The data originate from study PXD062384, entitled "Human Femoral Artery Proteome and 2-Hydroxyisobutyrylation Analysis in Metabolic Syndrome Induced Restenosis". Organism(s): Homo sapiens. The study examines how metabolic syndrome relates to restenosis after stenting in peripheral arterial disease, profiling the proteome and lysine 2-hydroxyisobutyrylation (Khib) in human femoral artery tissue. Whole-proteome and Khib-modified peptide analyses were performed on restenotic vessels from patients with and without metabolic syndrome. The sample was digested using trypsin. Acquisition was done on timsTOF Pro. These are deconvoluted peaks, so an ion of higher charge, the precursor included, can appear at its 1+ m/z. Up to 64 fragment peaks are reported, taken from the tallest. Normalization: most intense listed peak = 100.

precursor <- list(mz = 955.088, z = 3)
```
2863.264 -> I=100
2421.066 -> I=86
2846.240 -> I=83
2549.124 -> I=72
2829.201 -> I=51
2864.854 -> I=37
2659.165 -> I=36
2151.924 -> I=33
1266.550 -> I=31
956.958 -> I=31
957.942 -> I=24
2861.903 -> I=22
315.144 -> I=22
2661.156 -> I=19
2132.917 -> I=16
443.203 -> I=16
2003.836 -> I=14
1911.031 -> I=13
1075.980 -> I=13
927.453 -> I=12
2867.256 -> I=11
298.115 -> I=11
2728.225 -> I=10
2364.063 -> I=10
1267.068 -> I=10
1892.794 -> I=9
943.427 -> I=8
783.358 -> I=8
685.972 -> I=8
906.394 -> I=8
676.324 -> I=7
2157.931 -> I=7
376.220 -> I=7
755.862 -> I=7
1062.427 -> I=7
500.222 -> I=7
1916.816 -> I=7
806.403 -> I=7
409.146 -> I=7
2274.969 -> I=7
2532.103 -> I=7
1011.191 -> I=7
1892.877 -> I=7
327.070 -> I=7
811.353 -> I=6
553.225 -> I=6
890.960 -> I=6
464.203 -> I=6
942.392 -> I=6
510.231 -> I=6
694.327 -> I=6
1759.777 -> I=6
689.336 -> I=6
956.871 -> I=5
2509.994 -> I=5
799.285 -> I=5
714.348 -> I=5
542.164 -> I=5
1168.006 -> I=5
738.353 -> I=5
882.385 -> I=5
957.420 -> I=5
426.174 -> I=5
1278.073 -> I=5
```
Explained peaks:
* 298.12 = b(2)-NH3
* 315.14 = b(2)
* 376.22 = y(3)
* 426.17 = b(3)-NH3
* 443.20 = b(3)
* 500.22 = b(4)
* 689.34 = y(11)++
* 927.45 = y(7)
* 1075.98 = y(17)++
* 1266.55 = y(21)-NH3++
* 1916.82 = y(15)
* 2003.84 = y(16)
* 2132.92 = y(17)-H2O
* 2364.06 = y(19)
* 2421.07 = y(20)
* 2532.10 = y(21)-NH3
* 2549.12 = y(21)
* 2659.17 = y(22)-H2O
* 2863.26 = precursor
Candidates:
1. WQQGNVFSC(cys)SVMHEALHNHYTQK	0.35
Observed mass: 2862.242 Da